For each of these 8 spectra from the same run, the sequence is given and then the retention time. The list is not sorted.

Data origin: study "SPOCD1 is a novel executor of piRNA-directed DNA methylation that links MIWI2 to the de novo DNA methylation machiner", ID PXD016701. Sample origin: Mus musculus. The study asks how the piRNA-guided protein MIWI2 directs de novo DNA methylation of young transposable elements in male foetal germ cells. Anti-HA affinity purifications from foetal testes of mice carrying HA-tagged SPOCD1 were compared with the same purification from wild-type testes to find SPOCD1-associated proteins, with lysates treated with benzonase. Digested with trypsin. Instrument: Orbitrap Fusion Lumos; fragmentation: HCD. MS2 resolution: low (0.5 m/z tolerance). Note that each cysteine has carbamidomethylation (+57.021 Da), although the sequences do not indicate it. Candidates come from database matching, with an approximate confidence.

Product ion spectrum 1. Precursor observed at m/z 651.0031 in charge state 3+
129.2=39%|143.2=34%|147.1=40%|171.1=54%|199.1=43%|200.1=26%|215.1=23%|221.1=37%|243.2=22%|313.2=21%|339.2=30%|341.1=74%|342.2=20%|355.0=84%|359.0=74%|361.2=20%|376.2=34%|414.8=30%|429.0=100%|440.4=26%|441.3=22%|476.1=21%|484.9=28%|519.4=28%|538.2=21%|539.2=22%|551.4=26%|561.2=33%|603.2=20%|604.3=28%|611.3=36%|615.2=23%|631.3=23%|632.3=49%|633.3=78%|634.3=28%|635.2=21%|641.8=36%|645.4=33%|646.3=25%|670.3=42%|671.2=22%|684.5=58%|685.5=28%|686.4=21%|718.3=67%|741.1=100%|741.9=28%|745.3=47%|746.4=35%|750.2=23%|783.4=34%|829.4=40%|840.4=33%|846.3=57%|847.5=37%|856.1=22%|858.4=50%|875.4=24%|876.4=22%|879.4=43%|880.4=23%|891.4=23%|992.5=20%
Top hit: KVLYVM(+15.99)ELLQNQDEGR (0.99)
Fragment matches: 361.2: y3, 476.1: y4, 604.3: y5, 718.3: y6, 846.3: y7, 341.1: b3, 171.1: b3^2+, 603.2: b5, 750.2: b6, 879.4: b7, 440.4: b7^2+, 992.5: b8, 215.1: y2-NH3, 313.2: a3, 847.5: y7 iso1, 880.4: b7 iso1
Recorded at 82.8 min

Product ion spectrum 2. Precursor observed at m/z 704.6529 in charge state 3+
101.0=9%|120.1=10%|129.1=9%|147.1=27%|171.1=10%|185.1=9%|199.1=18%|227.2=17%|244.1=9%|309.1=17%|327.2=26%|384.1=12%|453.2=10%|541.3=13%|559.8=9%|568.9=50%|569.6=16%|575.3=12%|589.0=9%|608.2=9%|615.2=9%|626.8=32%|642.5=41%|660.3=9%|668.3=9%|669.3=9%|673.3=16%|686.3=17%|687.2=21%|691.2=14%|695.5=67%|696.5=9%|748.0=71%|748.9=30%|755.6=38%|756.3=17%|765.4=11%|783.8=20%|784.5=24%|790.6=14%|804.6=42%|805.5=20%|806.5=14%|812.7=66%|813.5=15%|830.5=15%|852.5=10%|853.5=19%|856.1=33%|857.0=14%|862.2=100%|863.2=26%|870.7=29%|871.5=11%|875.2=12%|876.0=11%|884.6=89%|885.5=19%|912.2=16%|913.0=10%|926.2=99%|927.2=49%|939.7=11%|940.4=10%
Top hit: ESQGSGGPEFPCNSFLRDK (0.99)
Fragment matches: 147.1: y1, 765.4: y6, 568.9: y9^2+, 642.5: y10^2+, 755.6: y12^2+, 783.8: y13^2+, 812.7: y14^2+, 856.1: y15^2+, 884.6: y16^2+, 926.2: b17^2+, 129.1: y1-H2O, 244.1: y2-H2O, 660.3: y5-H2O, 199.1: b2-H2O, 327.2: b3-H2O, 384.1: b4-H2O, 120.1: immonium F
Recorded at 76.5 min

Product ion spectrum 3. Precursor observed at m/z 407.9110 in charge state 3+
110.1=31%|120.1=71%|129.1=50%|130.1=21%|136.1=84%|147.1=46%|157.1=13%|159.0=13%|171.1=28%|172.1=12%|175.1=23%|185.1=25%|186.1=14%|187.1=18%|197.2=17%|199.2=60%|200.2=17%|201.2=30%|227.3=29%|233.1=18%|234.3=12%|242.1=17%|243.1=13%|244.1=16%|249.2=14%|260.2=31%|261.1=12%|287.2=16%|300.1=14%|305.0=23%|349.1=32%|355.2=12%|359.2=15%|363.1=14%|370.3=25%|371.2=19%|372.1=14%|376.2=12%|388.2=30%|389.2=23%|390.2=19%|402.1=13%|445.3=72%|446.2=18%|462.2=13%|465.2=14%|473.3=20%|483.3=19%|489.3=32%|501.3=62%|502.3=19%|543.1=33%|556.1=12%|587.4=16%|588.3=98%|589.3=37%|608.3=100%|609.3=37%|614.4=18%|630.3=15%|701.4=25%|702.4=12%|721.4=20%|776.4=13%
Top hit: KASTLLYGQLK (0.99)
Fragment matches: 147.1: y1, 260.2: y2, 445.3: y4, 608.3: y5, 721.4: y6, 287.2: b3, 501.3: b5, 614.4: b6, 129.1: y1-H2O, 483.3: b5-H2O, 242.1: y2-H2O or b5-H2O^2+, 388.2: b4 or y3, 402.1: precursor-H2O^3+, 136.1: immonium Y, 446.2: y4 iso1, 502.3: b5 iso1, 609.3: y5 iso1
Recorded at 59.0 min

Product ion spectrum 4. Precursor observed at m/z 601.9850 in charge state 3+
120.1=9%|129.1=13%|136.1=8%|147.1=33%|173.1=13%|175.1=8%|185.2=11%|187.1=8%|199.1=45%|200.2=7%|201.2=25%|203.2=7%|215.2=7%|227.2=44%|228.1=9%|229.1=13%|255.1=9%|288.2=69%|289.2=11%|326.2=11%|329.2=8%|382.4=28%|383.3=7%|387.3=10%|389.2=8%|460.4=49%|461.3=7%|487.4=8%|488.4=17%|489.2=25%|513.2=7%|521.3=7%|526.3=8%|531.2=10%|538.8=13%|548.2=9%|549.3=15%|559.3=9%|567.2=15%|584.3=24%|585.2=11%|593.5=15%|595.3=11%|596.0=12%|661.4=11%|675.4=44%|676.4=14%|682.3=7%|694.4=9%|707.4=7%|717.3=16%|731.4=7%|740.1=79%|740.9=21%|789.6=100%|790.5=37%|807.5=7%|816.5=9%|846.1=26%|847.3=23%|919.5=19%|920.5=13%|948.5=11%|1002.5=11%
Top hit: ILVECLTPDFRGDLR (0.99)
Fragment matches: 175.1: y1, 288.2: y2, 460.4: y4, 382.4: y6^2+, 488.4: y8^2+, 538.8: y9^2+, 675.4: y11^2+, 740.1: y12^2+, 789.6: y13^2+, 846.1: y14^2+, 227.2: b2, 326.2: b3, 521.3: b9^2+, 199.1: a2, 120.1: immonium F, 461.3: y4 iso1
Recorded at 96.6 min

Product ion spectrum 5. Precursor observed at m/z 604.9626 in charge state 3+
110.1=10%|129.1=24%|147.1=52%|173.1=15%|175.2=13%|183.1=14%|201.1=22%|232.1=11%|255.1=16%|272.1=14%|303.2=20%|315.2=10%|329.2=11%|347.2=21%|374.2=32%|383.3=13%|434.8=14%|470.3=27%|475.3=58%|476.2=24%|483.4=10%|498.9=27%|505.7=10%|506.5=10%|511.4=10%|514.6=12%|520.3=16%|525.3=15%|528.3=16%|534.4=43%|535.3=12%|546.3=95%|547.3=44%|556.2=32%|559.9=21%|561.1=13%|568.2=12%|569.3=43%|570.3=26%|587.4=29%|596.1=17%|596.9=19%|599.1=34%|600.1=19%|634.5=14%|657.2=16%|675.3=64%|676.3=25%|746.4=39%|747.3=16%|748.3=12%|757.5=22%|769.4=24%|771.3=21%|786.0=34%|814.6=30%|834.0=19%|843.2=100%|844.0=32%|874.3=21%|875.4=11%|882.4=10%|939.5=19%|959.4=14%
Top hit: GAGGGWREPAGAAEATAAGR (0.99)
Fragment matches: 175.2: y1, 232.1: y2, 303.2: y3, 374.2: y4, 475.3: y5, 546.3: y6, 675.3: y7, 746.4: y8, 757.5: y15^2+, 786.0: y16^2+, 814.6: y17^2+, 843.2: y18^2+, 129.1: b2, 771.3: b8, 434.8: b9^2+, 939.5: b10, 470.3: b10^2+, 498.9: b11^2+, 534.4: b12^2+, 634.5: b14^2+, 528.3: y6-H2O, 525.3: b12-H2O^2+, 272.1: a5, 599.1: precursor-H2O^3+, 476.2: y5 iso1, 547.3: y6 iso1, 676.3: y7 iso1, 747.3: y8 iso1
Recorded at 57.2 min

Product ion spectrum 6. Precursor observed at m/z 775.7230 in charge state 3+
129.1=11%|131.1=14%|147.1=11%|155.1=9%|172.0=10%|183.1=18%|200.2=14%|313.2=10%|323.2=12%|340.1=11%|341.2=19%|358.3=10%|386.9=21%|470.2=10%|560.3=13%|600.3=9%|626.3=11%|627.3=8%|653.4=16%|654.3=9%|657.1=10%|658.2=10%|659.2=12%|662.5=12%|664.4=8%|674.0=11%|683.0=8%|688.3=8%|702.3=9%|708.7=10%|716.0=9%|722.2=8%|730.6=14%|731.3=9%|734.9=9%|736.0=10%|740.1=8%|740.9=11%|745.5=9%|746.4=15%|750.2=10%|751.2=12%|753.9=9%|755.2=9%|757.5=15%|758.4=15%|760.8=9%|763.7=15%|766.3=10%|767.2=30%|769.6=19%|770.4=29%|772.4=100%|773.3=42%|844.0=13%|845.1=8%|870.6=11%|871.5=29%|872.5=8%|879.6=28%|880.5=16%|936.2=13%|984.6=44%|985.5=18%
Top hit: QAGTPLAEDQDQSLVPDKEGVK (0.99)
Fragment matches: 147.1: y1, 560.3: y5, 772.4: y7, 386.9: y7^2+, 871.5: y8, 600.3: y11^2+, 722.2: y13^2+, 844.0: y15^2+, 879.6: y16^2+, 936.2: y17^2+, 200.2: b2, 183.1: b2-NH3, 340.1: b4-H2O, 341.2: b4-NH3, 172.0: a2, 129.1: y1-H2O or b3^2+, 658.2: y12^2+ or y6-NH3, 984.6: y9 or y18^2+, 773.3: y7 iso1, 872.5: y8 iso1
Recorded at 69.5 min

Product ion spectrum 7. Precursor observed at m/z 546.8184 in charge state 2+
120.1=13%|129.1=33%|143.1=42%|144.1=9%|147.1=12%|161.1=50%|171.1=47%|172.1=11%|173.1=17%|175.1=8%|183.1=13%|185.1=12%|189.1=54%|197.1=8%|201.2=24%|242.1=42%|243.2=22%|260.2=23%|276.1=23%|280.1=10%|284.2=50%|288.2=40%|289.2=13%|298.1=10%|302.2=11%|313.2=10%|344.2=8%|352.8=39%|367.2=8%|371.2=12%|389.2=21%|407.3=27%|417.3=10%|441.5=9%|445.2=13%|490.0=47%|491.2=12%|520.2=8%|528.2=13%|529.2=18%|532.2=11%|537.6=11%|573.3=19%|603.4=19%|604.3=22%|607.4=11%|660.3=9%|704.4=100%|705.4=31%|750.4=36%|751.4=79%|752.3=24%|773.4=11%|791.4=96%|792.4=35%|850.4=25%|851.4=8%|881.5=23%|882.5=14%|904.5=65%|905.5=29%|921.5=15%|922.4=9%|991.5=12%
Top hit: TSLSPSIFKL (0.99)
Fragment matches: 260.2: y2, 407.3: y3, 520.2: y4, 607.4: y5, 704.4: y6, 352.8: y6^2+, 791.4: y7, 904.5: y8, 991.5: y9, 189.1: b2, 302.2: b3, 389.2: b4, 573.3: b6, 242.1: y2-H2O, 773.4: y7-H2O, 171.1: b2-H2O, 284.2: b3-H2O, 371.2: b4-H2O, 161.1: a2, 120.1: immonium F, 705.4: y6 iso1, 792.4: y7 iso1, 905.5: y8 iso1
Recorded at 101.0 min

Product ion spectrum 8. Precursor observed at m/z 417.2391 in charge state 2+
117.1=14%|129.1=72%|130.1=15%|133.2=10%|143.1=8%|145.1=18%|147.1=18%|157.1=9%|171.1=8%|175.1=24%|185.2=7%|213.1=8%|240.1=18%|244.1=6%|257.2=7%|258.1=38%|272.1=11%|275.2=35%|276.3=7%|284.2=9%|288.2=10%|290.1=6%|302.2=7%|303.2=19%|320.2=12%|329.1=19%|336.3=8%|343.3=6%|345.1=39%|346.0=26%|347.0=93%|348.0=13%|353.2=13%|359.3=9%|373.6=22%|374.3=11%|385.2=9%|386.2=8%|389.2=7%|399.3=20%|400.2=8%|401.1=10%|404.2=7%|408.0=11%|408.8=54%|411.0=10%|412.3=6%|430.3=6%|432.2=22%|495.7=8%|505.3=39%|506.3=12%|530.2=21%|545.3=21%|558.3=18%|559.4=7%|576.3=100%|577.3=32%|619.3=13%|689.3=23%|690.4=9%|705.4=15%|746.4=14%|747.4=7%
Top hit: SGLATEKK (0.99)
Fragment matches: 147.1: y1, 275.2: y2, 404.2: y3, 505.3: y4, 576.3: y5, 689.3: y6, 345.1: y6^2+, 746.4: y7, 145.1: b2, 258.1: b3, 329.1: b4, 430.3: b5, 129.1: y1-H2O, 257.2: y2-H2O, 244.1: y4-H2O^2+, 558.3: y5-H2O, 240.1: b3-H2O, 412.3: b5-H2O, 117.1: a2, 506.3: y4 iso1, 577.3: y5 iso1, 690.4: y6 iso1, 747.4: y7 iso1
Recorded at 26.0 min